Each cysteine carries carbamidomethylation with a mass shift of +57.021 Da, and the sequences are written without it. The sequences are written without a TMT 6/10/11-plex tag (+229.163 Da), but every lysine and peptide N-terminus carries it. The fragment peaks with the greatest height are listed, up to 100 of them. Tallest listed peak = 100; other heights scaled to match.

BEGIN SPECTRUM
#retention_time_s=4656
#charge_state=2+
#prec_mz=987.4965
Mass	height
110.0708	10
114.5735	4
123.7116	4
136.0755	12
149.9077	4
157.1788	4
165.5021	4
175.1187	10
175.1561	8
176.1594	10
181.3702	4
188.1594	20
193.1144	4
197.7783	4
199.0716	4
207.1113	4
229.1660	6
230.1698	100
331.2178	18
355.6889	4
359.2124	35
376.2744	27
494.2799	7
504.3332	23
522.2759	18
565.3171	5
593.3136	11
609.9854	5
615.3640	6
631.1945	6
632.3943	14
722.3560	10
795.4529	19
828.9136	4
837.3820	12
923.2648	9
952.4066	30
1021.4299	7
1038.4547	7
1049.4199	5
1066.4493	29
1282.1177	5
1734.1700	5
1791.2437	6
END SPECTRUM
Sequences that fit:
- EYAEDDNIYQQK (prob. 0.99)
Mods: only the fixed ones; Chemical formula: C81[13C]8H134N18[15N]2O30; Precursor mass error: +0.0 ppm; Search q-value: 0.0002; From protein: Ubiquitin thioesterase OTUB1 (OTUB1, Q96FW1); Protein positions: 60-71; Taxon: Homo sapiens; Precursor neutral mass: 1972.978 Da; Order not fixed by the main ion series: none
Peak identities: cleaved tag at 230.17, b1+ at 359.21, b6+ at 952.41, b7+ at 1066.45, y1+ at 376.27, y2+ at 504.33, y4+ at 795.45, b2+ at 522.28, a1+ at 331.22, y3+ at 632.39, b5+ at 837.38, imm Y at 136.08, b3+ at 593.31, b4+ at 722.36, a2+ at 494.28, a7+ at 1038.45, y3-NH3+ at 615.36, a3+ at 565.32, b7-NH3+ at 1049.42

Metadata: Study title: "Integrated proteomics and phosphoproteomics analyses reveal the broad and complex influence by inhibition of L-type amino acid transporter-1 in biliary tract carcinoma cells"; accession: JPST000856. The sample was sourced from Homo sapiens. Sample conditions: strain: KKU-100; material: biliary tract cancer cells; extract: whole proteome. Digestion was done with trypsin. What were the spectra measured on? Q Exactive.